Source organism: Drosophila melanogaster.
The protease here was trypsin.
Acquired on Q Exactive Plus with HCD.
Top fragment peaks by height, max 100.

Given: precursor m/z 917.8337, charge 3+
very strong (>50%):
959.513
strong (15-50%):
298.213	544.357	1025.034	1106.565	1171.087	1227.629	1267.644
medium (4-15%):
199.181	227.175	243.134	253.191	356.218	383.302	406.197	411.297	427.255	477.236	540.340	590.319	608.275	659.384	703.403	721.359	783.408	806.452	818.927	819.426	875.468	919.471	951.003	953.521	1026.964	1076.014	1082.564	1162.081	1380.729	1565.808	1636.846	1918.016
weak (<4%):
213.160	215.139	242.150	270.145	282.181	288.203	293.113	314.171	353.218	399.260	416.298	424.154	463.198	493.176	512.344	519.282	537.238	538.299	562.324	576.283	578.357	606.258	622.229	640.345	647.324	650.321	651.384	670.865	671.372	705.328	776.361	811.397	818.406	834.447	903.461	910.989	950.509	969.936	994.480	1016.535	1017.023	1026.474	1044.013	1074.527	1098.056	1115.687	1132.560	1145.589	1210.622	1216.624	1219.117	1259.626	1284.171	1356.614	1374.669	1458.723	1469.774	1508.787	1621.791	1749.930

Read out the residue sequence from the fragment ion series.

The precursor, m/z 917.8337 with charge state 3+, has neutral mass 2750.479 Da.

Reading from the C-terminal end, the y series starts at water plus a proton (19.018):
y2 288.203: +269.185 = a gap (could be L/I + R, in either order)
y3 416.298: +128.095 = K
y4 544.357: +128.059 = Q
y5 659.384: +115.027 = D
y6 806.452: +147.068 = F
y7 953.521: +147.069 = F
y8 1082.564: +129.043 = E
y9 1210.622: +128.058 = Q
y10 1267.644: +57.022 = G
y11 1380.729: +113.085 = L/I
y12 1508.787: +128.058 = Q
y13 1565.808: +57.021 = G
y14 1636.846: +71.038 = A
y15 1749.930: +113.084 = L/I
y17 1918.016: +168.086 = a gap (could be A + P, in either order)
Last y ion to whole peptide (MH+): 833.47 = an unread stretch

Start at 1.007 (a proton) and follow the b series from the N-terminus:
b? 298.213: +297.206 = an unread stretch
b? 411.297: +113.084 = L/I
b? 540.340: +129.043 = E
b? 703.403: +163.063 = Y
b? 834.447: +131.044 = M

Partial sequence: [297.206 Da]LEYM[168.086 Da]LAGQLGQEFFDQK[269.185 Da]. I and L are not distinguished.

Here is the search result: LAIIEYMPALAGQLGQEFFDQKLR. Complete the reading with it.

Gap 297.206 -> LAI (297.205)
Gap 168.086 -> PA (168.090)
Gap 269.185 -> LR (269.185)
Peptide mass: 2750.447 Da (calculated).

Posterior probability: 0.90
Annotated peaks:
| m/z | ion |
|---|---|
| 199.181 | internal-II-CO |
| 215.139 | internal-IE-CO |
| 227.175 | internal-II |
| 242.150 | internal-QL |
| 243.134 | internal-IE |
| 282.181 | internal-PAL |
| 288.203 | y2 |
| 293.113 | internal-EY |
| 298.213 | b3 |
| 353.218 | internal-PALA |
| 356.218 | internal-IIE |
| 383.302 | a4 |
| 406.197 | internal-IEY |
| 411.297 | b4 |
| 416.298 | y3 |
| 424.154 | internal-EYM |
| 427.255 | internal-AIIE |
| 463.198 | internal-YMPA |
| 512.344 | a5 |
| 519.282 | internal-IIEY |
| 537.238 | internal-IEYM |
| 538.299 | internal-PALAGQ |
| 540.340 | b5 |
| 544.357 | y4 |
| 659.384 | y5 |
| 703.403 | b6 |
| 783.408 | y13++ |
| 806.452 | y6 |
| 818.927 | y14++ |
| 819.426 | y14++ isotope |
| 834.447 | b7 |
| 875.468 | y15++ |
| 910.989 | y16++ |
| 950.509 | y17-H2O++ |
| 951.003 | y17-NH3++ |
| 953.521 | y7 |
| 959.513 | y17++ |
| 1025.034 | y18++ |
| 1082.564 | y8 |
| 1098.056 | y19-NH3++ |
| 1106.565 | y19++ |
| 1162.081 | y20-H2O++ |
| 1171.087 | y20++ |
| 1210.622 | y9 |
| 1219.117 | y21-NH3++ |
| 1227.629 | y21++ |
| 1267.644 | y10 |
| 1284.171 | y22++ |
| 1380.729 | y11 |
| 1508.787 | y12 |
| 1565.808 | y13 |
| 1636.846 | y14 |
| 1749.930 | y15 |
| 1918.016 | y17 |